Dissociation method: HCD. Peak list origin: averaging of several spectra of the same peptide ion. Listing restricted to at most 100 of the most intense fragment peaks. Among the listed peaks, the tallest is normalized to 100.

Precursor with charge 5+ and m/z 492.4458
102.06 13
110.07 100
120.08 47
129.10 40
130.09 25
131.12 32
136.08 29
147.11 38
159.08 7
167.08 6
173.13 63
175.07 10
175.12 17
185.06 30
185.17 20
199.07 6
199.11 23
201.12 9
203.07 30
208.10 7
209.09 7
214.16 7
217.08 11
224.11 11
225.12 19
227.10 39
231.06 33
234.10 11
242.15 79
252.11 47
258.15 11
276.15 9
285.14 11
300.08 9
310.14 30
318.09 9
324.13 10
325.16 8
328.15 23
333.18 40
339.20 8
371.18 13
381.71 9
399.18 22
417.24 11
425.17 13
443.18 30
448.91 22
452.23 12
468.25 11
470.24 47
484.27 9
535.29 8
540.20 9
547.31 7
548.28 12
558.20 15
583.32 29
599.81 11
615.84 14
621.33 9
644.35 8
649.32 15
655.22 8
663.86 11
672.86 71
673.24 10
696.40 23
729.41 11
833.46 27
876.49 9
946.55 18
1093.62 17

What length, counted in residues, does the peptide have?
22 amino acid residues.

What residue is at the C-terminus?
Lysine, symbol K.

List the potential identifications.
1. IQPETDDDSIGGHFLHLLHGEK: 99%

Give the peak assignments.
147.11 (y1); 333.18 (y3); 470.24 (y4); 583.32 (y5); 696.40 (y6); 833.46 (y7); 417.24 (y7++); 946.55 (y8); 1093.62 (y9); 547.31 (y9++); 615.84 (y10++); 644.35 (y11++); 672.86 (y12++); 448.91 (y12+++); 729.41 (y13++); 242.15 (b2); 339.20 (b3); 468.25 (b4); 129.10 (y1-H2O); 130.09 (y1-NH3); 258.15 (y2-H2O); 452.23 (y4-H2O); 663.86 (y12-H2O++); 225.12 (b2-NH3); 214.16 (a2); 173.13 (int SI-CO); 175.07 (int DS-CO); 185.06 (int DS-H2O); 199.07 (int TD-H2O); 199.11 (int PE-CO); 201.12 (int SI); 203.07 (int DS); 209.09 (int PE-H2O); 217.08 (int TD); 227.10 (int PE); 231.06 (int DD); 252.11 (int GGH); 285.14 (int HF); 300.08 (int DDS-H2O); 310.14 (int PET-H2O); 318.09 (int DDS); 324.13 (int HGE); 328.15 (int PET); 399.18 (int GGHF); 443.18 (int PETD); 558.20 (int PETDD); 673.24 (int PETDDD); 102.06 (imm E); 110.07 (imm H); 120.08 (imm F)

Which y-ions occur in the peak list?
y1, y3, y4, y5, y6, y7, y8, y9, y10, y11, y12 and y13.

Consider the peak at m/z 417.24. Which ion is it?
The peak at m/z 417.24 comes from y7++, that is, the last 7 residues (HLLHGEK), charge 2+.

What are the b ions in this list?
b2, b3 and b4.

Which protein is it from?
2-methylcitrate synthase (prpC, P31660), residues 160 to 181.